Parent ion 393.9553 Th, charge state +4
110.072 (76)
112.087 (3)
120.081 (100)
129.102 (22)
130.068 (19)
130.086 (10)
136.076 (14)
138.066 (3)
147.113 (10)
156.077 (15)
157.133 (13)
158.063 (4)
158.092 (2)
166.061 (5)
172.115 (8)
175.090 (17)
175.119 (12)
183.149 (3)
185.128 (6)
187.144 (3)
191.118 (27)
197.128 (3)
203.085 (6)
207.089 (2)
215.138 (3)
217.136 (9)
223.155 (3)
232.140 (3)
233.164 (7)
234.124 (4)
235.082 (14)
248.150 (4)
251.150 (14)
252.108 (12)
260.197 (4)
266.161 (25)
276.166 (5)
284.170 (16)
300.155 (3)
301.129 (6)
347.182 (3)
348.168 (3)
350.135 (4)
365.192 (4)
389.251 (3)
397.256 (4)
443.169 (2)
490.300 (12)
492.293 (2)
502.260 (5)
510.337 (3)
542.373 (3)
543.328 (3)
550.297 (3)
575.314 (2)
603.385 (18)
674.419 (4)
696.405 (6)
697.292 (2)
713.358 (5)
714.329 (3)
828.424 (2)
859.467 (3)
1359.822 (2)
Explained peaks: [(147.11, "y1"), (284.17, "y2"), (397.26, "y3"), (510.34, "y4"), (696.41, "y6"), (859.47, "y7"), (203.09, "b2"), (714.33, "b6"), (129.10, "y1-H2O"), (130.09, "y1-NH3"), (266.16, "y2-H2O"), (175.09, "a2"), (223.16, "internal IH-CO"), (251.15, "internal IH"), (252.11, "internal NH"), (300.16, "internal GEI"), (301.13, "internal HY"), (350.14, "internal YGE"), (365.19, "internal INH"), (110.07, "H immonium"), (120.08, "F immonium"), (136.08, "Y immonium")]
Peptide call: MAFINHYGEIIHK 0.99
Molecular formula: C73H109N19O18S
Bonds covered: 7 of 12
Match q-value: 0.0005
Taxon: Priestia megaterium
Measured neutral mass: 1571.792 Da
Stretches of unproven order: M1-A2, F3-H6, G8-E9

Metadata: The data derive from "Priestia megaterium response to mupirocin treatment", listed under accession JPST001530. The biological source of the sample is Priestia megaterium NBRC 15308 = ATCC 14581. The peptides come from proteins digested with trypsin. Mass spectrometer: Q Exactive.